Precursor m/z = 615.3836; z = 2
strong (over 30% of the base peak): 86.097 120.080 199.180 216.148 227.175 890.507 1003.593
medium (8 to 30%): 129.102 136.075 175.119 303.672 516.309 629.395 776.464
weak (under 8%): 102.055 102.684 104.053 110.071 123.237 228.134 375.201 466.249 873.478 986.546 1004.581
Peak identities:
m/z 175.119: y1
m/z 516.309: y4
m/z 629.395: y5
m/z 776.464: y6
m/z 890.507: y7
m/z 1003.593: y8
m/z 227.175: b2
m/z 873.478: y7-NH3
m/z 199.180: a2
m/z 228.134: int IN
m/z 375.201: int INF
m/z 86.097: L/I immonium
m/z 102.055: E immonium
m/z 120.080: F immonium
Likeliest peptide: ILINFIEVIR
ID confidence: very strong
Competing matches: none
Mods: none
Chemical formula: C59H100N14O14
Explained intensity: 77%
Bond coverage: 6 of 9
Protein: RIP metalloprotease (IGS65_009450, A0AAX1K2A9)
Organism: Streptococcus mutans
Precursor neutral mass: 1228.753 Da

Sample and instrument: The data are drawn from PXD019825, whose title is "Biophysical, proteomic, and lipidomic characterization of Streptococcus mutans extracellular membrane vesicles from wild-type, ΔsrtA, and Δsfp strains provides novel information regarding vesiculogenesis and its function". The sample was taken from Streptococcus mutans serotype C. The sample: material: cytoplasmic membrane; medium: Terleckyj defined medium; genotype: wild type. Proteins were subjected to digestion with trypsin. The experiment used Q Exactive HF as its mass spectrometer.